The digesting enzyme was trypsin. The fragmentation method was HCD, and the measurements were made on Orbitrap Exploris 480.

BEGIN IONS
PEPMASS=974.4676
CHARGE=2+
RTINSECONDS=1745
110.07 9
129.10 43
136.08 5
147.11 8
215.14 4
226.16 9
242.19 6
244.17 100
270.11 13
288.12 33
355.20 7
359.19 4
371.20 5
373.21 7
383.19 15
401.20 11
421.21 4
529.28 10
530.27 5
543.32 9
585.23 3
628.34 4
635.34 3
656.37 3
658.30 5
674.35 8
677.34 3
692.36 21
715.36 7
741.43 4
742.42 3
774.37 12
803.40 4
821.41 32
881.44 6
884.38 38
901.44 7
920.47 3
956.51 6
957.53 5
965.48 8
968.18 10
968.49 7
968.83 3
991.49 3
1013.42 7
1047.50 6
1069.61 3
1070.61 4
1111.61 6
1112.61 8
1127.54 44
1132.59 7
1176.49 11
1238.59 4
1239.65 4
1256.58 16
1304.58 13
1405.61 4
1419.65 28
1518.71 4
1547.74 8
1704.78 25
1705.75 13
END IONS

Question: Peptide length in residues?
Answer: The peptide is 17 residues long.

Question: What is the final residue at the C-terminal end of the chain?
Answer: Lysine, written K.

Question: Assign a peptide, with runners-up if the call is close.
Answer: ADTIKYEPEWGDLADPK
How sure: 90%
Lower-ranked matches: none close

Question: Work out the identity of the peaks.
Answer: y1-H2O at 129.10, imm Y at 136.08, y1 at 147.11, internal TI at 215.14, y2-H2O at 226.16, internal IK at 242.19, y2 at 244.17, b3-H2O at 270.11, b3 at 288.12, y3 at 359.19, b4-H2O at 383.19, b4 at 401.20, internal KYE at 421.21, y5 at 543.32, internal PEWGD at 585.23, b6-H2O at 674.35, b6 at 692.36, y7 at 715.36, y13²⁺ at 774.37, b7-H2O at 803.40, b7 at 821.41, y15²⁺ at 881.44, y8 at 901.44, b9 at 1047.50, y10 at 1127.54, y11 at 1256.58, y12 at 1419.65, b13 at 1518.71, y13 at 1547.74, b15 at 1704.78
Apparently also in the isolation window: KSLNNVTAQLMAYDEKGDVVLVSAHSK [z=3] - y3 at 371.20, y6 at 628.34, b6 at 656.37, b10 at 1069.61, y11 at 1111.61